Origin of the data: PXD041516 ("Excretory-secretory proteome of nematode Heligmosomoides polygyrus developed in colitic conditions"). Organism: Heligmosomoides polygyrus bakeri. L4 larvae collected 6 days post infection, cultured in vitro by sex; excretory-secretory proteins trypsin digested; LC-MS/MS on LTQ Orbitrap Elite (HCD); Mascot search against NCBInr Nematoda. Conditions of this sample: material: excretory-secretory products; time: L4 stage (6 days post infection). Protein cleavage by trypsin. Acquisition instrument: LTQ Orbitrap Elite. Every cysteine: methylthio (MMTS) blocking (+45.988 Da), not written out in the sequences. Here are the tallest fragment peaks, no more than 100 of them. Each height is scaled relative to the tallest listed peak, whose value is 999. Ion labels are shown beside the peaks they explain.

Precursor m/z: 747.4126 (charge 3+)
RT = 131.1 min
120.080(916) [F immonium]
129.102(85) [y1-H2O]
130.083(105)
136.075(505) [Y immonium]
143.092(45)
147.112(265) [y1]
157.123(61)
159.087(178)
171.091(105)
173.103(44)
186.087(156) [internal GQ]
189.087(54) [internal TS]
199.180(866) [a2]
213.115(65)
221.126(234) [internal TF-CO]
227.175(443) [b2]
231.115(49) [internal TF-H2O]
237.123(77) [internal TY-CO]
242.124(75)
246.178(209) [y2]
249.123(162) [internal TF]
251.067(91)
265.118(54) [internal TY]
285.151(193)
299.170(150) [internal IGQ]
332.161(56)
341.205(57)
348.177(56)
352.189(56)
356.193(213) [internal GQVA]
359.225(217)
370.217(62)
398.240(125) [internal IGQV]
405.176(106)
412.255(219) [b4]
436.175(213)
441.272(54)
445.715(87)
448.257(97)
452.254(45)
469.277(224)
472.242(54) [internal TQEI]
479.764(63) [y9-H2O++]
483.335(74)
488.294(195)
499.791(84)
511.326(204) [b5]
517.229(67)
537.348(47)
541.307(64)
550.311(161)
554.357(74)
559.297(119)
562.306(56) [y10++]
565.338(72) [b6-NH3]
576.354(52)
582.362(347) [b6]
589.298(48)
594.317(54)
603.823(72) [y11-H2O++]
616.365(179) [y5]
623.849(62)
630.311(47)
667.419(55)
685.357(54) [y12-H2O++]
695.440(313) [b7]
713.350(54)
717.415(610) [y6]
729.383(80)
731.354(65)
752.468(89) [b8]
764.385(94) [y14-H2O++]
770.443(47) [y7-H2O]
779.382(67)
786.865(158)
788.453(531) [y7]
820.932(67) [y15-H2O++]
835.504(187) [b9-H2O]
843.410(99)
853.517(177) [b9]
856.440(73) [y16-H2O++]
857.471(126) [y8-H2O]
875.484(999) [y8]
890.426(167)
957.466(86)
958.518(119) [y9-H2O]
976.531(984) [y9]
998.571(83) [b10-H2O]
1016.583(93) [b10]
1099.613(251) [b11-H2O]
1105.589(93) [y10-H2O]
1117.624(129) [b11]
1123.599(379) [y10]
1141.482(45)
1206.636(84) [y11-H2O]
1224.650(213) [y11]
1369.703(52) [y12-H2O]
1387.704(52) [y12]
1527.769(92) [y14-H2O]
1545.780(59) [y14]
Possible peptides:
1) LIGQVAIGTYTFTSATQEIVK, 99%
Modifications: none; Elemental formula: C102H166N24O32; Monoisotopic mass: 2239.2100 Da; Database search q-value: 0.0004